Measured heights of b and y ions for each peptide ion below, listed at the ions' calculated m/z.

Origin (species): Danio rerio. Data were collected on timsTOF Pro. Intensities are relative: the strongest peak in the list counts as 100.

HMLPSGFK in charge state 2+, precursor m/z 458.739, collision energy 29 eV
269.107;88.67 b2|351.203;100.00 y3|382.191;62.26 b3|438.235;98.10 y4|535.287;86.82 y5|623.297;96.24 b6|648.372;16.98 y6|770.365;94.34 b7|
779.412;86.82 y7

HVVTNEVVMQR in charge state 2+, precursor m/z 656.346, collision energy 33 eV
237.135;61.62 b2|303.178;49.49 y2|336.203;13.13 b3|434.218;32.32 y3|437.251;34.35 b4|533.286;81.84 y4|551.294;56.54 b5|632.355;48.49 y5|
680.336;20.20 b6|761.397;18.18 y6|779.405;44.43 b7|875.440;37.38 y7|878.473;48.49 b8|976.488;98.00 y8|1075.556;100.00 y9|1174.625;41.41 y10

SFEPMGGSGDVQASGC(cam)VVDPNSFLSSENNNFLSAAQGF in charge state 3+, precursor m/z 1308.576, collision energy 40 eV
235.108;89.78 b2|351.166;93.84 y3|422.203;79.56 y4|493.241;42.86 y5|580.273;44.89 y6|592.244;100.00 b5|693.357;26.52 y7|706.286;63.24 b7|
965.367;18.37 b10|1398.628;18.37 y13

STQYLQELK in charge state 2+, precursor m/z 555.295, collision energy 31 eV
260.197;18.40 y2|317.146;17.54 b3|389.239;36.79 y3|480.209;19.25 b4|517.298;47.02 y4|593.293;9.54 b5|630.382;72.22 y5|721.352;3.92 b6|
793.445;100.00 y6|850.394;13.62 b7|921.504;25.90 y7|1022.552;8.52 y8

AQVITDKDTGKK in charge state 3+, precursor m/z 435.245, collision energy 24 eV
200.103;54.69 b2|332.229;38.45 y3|338.703;42.72 y6++|396.217;38.45 y7++|412.255;17.94 b4|433.277;69.24 y4|446.740;58.98 y8++|503.282;60.69 y9++|
548.304;46.14 y5|552.817;52.15 y10++|616.846;100.00 y11++|676.399;22.22 y6|791.426;25.63 y7|892.473;58.11 y8|1005.557;20.51 y9

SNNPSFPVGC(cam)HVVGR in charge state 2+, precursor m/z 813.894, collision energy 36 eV
202.082;37.33 b2|232.140;67.33 y2|316.125;32.67 b3|331.209;26.00 y3|413.178;26.66 b4|430.277;31.32 y4|500.210;48.00 b5|567.336;21.34 y5|
647.278;72.66 b6|727.367;21.34 y6|744.331;21.34 b7|784.388;24.00 y7|843.400;6.67 b8|883.457;29.32 y8|900.421;20.67 b9|980.509;100.00 y9|
1060.452;12.67 b10|1127.578;28.00 y10|1214.610;29.32 y11|1311.663;13.33 y12

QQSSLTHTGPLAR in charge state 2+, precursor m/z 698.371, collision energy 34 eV
257.124;44.14 b2|344.156;9.91 b3|431.188;33.33 b4|456.293;37.84 y4|513.314;83.79 y5|544.273;18.02 b5|614.362;100.00 y6|751.421;97.31 y7|
782.379;41.43 b7|852.469;54.05 y8|883.427;20.72 b8|965.553;40.55 y9|1052.585;9.91 y10|1139.617;9.91 y11|1221.622;25.22 b12

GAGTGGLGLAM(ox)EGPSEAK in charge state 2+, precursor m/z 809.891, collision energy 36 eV
287.135;51.42 b4|344.156;35.52 b5|347.193;42.07 y3|401.178;20.56 b6|514.262;66.36 b7|531.277;41.11 y5|571.283;42.07 b8|588.299;100.00 y6|
684.367;8.41 b9|717.341;22.42 y7|755.405;19.63 b10|864.377;31.79 y8|902.440;30.83 b11|935.414;79.44 y9|1031.483;8.41 b12|1048.498;21.50 y10|
1105.519;27.10 y11|1218.604;9.34 y12|1272.589;20.56 b15|1275.625;20.56 y13|1332.646;52.34 y14

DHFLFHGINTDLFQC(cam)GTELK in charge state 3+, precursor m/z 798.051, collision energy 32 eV
399.190;28.00 b6++|400.162;8.00 b3|427.701;44.80 b7++|484.243;44.80 b8++|490.287;36.01 y4|491.737;43.99 y8++|541.264;39.99 b9++|547.309;39.99 y5|
649.302;32.79 b11++|660.314;53.61 b5|705.844;24.80 b12++|707.339;61.62 y6|779.378;67.19 b13++|797.373;35.21 b6|798.390;100.00 y14++|835.398;8.00 y7|
843.407;7.20 b14++|854.394;23.21 b7|866.920;8.00 y15++|923.422;25.61 b15++|940.454;36.79 y16++|967.478;20.80 b8|982.466;34.40 y8|996.996;10.40 y17++|
1070.530;64.79 y18++|1123.520;25.61 b19++|1297.596;15.20 b11|1425.668;7.20 y12

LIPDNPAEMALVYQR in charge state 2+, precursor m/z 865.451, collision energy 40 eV
439.255;22.73 b4|466.241;50.00 y3|565.309;100.00 y4|678.393;29.54 y5|721.388;20.46 b7|749.430;22.73 y6|880.471;75.00 y7|1009.514;25.00 y8|
1177.603;47.73 y10|1291.646;22.73 y11|1503.726;29.54 y13

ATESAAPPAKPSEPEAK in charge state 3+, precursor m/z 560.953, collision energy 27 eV
218.150;23.14 y2|302.135;33.89 b3|379.190;50.39 y7++|389.167;62.79 b4|443.237;8.26 y8++|444.245;8.26 y4|478.756;47.92 y9++|527.282;17.36 y10++|
531.241;52.05 b6|575.809;100.00 y11++|611.327;45.46 y12++|646.846;42.97 y13++|690.362;79.35 y14++|754.883;84.28 y15++|757.373;28.93 y7|805.407;29.76 y16++|
885.468;21.48 y8|956.505;29.76 y9|1053.557;15.70 y10|1150.610;24.79 y11